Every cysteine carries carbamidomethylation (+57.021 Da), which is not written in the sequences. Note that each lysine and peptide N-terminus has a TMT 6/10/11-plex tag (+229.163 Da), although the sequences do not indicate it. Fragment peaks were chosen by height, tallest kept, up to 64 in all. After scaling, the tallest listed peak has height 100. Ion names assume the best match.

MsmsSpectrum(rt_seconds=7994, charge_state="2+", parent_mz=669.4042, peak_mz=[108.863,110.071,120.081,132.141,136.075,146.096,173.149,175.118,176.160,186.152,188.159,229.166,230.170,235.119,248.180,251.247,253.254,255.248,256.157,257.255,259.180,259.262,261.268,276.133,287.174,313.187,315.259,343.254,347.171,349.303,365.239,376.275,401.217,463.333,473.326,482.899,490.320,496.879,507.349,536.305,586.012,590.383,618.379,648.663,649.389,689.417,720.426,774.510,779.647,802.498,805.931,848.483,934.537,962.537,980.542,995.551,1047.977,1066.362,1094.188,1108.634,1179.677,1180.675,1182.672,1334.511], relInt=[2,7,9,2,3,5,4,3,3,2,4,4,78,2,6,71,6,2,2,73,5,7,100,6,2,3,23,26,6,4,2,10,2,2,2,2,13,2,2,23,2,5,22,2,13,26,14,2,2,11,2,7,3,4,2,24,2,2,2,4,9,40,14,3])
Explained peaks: 376.275 is y1 +K, 536.305 is y2 +C, 649.389 is y3 +I, 720.426 is y4 +A, 848.483 is y5 +Q, 995.551 is y6 +F, 343.254 is b1 +I, 490.320 is b2 +F, 618.379 is b3 +Q, 689.417 is b4 +A, 802.498 is b5 +I, 962.537 is b6 +C, 315.259 is a1, 590.383 is a3, 774.510 is a5, 934.537 is a6, 313.187 is internal-QAI, 347.171 is internal-FQA, 120.081 is imm. F, 230.170 is whole tag
Proposed peptide: IFQAICK
P(correct): 99%
Runners-up: -
Modified residues: only the fixed ones
Molecular formula: C56[13C]8H106N12[15N]2O14S
Theoretical neutral mass: 1336.7943 Da
Precursor error: -0.3 ppm
From protein: Collagen, type VI, alpha (MGAL_10B022863, A0A8B6H779)
Residues: 2051-2057
Measured neutral mass: 1336.794 Da
Order not shown by the fragments: none

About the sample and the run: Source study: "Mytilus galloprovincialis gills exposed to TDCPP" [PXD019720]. The sample material stems from Mytilus galloprovincialis. Sample conditions: run type: fraction series; material: gills; mixed conditions: control, solvent control (acetone) and TDCPP 10 µg/L at 7 and 28 days; extract: high pH reversed-phase peptide fraction; fraction: fraction 8. Proteins were proteolysed with trypsin. Source instrument: LTQ Orbitrap Elite.